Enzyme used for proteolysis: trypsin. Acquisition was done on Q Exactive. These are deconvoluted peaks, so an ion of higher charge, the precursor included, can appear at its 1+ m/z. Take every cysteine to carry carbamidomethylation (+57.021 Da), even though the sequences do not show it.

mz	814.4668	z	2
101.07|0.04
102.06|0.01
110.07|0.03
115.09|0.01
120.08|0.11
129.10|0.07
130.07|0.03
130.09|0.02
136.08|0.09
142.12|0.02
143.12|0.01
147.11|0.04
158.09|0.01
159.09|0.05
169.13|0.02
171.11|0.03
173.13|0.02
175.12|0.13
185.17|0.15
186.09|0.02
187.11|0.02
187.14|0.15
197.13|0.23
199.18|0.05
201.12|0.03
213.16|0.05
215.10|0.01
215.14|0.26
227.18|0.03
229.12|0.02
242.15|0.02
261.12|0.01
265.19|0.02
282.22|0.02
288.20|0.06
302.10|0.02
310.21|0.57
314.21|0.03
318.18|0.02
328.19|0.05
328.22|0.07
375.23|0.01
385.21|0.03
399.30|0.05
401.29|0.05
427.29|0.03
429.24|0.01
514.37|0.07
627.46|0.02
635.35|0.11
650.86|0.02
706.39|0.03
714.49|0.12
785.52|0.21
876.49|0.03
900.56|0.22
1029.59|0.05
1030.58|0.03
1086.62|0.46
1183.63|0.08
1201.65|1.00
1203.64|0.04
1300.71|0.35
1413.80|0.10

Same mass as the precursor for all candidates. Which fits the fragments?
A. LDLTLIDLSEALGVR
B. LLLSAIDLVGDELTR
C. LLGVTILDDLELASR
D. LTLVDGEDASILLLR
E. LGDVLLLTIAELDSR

(D)
Compare the matched b and y ions: 2 for A, 4 for B, 2 for C, 17 for D and 3 for E.

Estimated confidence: 99%
Annotation:
- imm E, 102.06
- y1-NH3, 158.09
- int SI-CO, 173.13
- y1, 175.12
- int LV-CO, 185.17
- int VD-CO, 187.11
- a2, 187.14
- b2-H2O, 197.13
- int IL-CO, 199.18
- int SI, 201.12
- int LV, 213.16
- int VD, 215.10
- b2, 215.14
- int IL, 227.18
- y2, 288.20
- int DGE, 302.10
- b3-H2O, 310.21
- int TLV, 314.21
- int LVD, 328.19
- b3, 328.22
- int LVDG, 385.21
- a4, 399.30
- y3, 401.29
- b4, 427.29
- int TLVD, 429.24
- y4, 514.37
- y5, 627.46
- y12^2+, 650.86
- y6, 714.49
- y7, 785.52
- y8, 900.56
- y9, 1029.59
- y10, 1086.62
- y11-H2O, 1183.63
- y11, 1201.65
- y12, 1300.71
- y13, 1413.80